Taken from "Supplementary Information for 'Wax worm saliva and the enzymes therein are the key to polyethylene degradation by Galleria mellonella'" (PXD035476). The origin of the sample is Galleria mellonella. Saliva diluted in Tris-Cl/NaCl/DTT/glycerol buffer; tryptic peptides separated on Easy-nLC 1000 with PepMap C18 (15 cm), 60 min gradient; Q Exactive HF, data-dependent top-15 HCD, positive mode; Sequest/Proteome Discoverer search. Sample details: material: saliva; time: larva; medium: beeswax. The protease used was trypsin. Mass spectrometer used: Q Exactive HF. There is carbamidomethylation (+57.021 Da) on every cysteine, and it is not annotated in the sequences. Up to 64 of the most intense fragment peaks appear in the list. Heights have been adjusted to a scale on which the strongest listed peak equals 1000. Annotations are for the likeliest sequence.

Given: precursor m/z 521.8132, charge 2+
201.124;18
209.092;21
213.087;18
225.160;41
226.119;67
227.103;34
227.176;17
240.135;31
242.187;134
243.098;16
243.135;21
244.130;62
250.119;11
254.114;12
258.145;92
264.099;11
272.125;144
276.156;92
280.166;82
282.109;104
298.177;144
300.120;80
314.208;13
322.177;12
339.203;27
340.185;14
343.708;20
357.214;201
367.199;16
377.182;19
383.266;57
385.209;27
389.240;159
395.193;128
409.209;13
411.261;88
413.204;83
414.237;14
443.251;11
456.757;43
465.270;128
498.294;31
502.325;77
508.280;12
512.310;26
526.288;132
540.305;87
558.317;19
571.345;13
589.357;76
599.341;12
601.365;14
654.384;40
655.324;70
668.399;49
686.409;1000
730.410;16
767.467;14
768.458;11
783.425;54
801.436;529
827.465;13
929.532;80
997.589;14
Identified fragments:
ion	m/z
SL internal	201.124
DP internal	213.087
b2-NH3	225.160
LL internal	227.176
b2	242.187
LE internal	243.135
KD internal	244.130
y2-H2O	258.145
y2	276.156
PSL-H2O internal	280.166
DPS-H2O internal	282.109
PSL internal	298.177
DPS internal	300.120
SLL internal	314.208
b3-H2O	339.203
b3-NH3	340.185
y6²⁺	343.708
b3	357.214
y3	389.240
PSLL internal	411.261
DPSL internal	413.204
SLLE internal	443.251
y8-NH3²⁺	456.757
y8²⁺	465.270
y4	502.325
PSLLE internal	540.305
y5-H2O	571.345
y5	589.357
b6	654.384
y6-H2O	668.399
y6	686.409
b7	767.467
y7-H2O	783.425
y7	801.436
y8	929.532
ID: LKDPSLLEK
Certainty: 99%
Next best: -
Modified residues: none; Chemical formula: C47H83N11O15; Calculated mass: 1041.6070 Da; Precursor error: +4.6 ppm; Share of listed intensity explained: 79%; Cleavages seen: 7 of 8; Order not fixed by the main ion series: E8-K9